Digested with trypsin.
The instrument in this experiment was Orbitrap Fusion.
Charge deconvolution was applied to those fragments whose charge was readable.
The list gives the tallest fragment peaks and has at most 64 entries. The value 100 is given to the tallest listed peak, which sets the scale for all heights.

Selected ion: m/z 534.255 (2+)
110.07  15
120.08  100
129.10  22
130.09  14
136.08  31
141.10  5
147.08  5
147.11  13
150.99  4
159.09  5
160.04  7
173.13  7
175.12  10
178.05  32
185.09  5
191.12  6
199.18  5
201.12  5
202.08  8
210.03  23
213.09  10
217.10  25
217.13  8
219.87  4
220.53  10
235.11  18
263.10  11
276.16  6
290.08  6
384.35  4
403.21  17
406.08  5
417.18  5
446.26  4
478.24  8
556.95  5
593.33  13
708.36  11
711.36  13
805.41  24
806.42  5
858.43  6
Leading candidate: FDPDFGLEK
Assignment confidence: 99%
Mods: none | Elemental formula: C50H70N10O16 | Calculated monoisotopic mass: 1066.4971 Da | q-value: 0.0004 | Order not fixed by the main ion series: F1-D2, G6-L7
Fragment annotation: 147.11 is y1+ +K, 276.16 is y2+ +E, 446.26 is y4+ +GL, 593.33 is y5+ +F, 708.36 is y6+ +D, 805.41 is y7+ +P, 403.21 is y7++, 263.10 is b2+ +FD, 129.10 is y1-H2O+, 130.09 is y1-NH3+, 235.11 is a2+, 185.09 is internal-DP-CO, 213.09 is internal-DP, 417.18 is internal-PDFG, 120.08 is imm(F)